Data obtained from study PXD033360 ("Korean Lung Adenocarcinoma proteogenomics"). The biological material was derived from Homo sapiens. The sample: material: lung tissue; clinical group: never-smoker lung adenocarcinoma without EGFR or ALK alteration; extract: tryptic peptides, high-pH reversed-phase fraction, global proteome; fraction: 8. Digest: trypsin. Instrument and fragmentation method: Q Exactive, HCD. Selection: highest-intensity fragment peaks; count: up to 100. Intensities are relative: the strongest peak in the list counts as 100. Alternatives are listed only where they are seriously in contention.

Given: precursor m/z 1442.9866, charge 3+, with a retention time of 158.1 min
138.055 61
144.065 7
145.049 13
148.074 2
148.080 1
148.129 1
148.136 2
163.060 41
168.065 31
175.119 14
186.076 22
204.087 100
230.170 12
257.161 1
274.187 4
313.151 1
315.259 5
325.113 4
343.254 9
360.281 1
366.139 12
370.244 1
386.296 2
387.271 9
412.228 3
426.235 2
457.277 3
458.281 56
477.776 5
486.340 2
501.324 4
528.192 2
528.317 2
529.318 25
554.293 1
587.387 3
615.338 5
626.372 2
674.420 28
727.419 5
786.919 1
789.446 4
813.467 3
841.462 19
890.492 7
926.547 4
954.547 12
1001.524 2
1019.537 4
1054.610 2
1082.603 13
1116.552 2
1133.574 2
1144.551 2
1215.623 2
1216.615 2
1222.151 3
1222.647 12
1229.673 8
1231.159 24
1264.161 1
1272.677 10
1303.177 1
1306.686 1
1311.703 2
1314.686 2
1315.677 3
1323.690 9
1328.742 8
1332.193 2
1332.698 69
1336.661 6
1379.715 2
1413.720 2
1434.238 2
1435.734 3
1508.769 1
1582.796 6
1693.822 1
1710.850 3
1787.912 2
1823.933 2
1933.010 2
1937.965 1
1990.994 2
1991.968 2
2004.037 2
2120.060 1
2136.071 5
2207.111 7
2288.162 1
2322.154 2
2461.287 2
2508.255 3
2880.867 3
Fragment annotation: 138.06 is HexNAc fragment, 144.07 is HexNAc fragment, 168.07 is HexNAc-2H2O, 175.12 is y1, 186.08 is HexNAc-H2O, 204.09 is HexNAc, 230.17 is tag ion, 257.16 is y2-17, 274.19 is y2, 313.15 is internal-PTN, 315.26 is a1, 343.25 is b1, 366.14 is HexHexNAc, 370.24 is y3-17, 387.27 is y3, 426.24 is internal-PTNL, 458.28 is b2, 486.34 is y4, 501.32 is a3, 528.19 is Hex2HexNAc, 529.32 is b3, 554.29 is internal-PTNLQ, 587.39 is y5, 626.37 is b4, 674.42 is y6, 727.42 is b5, 789.45 is y7, 813.47 is a6, 841.46 is b6, 890.49 is y8, 926.55 is a7, 954.55 is b7, 1001.52 is y9-18, 1019.54 is y9, 1054.61 is a8, 1082.60 is b8, 1116.55 is y10-17, 1133.57 is y10, 1215.62 is y11-17, 1216.62 is y11-17+i, 1229.67 is b9, 1231.16 is Y0^2, 1311.70 is b10-17, 1328.74 is b10, 1332.70 is Y1^2, 1379.72 is y12, 1434.24 is Y2^2, 1787.91 is b14, 1933.01 is y17, 2004.04 is y18
Peptide candidates:
#1 (+229.16)-LDAPTNLQFVN(+1864.63)ETDSTVLVR as its M+1 isotope | 90%
PTMs: a TMT 6/10/11-plex tag on the N-terminus and an N-glycan of composition HexNAc2Hex9 on N11; Molecular formula: C175[13C]4H294N29[15N]O91; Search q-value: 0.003; From protein: Fibronectin (FN1, P02751); Protein positions: 997-1016; Species: Homo sapiens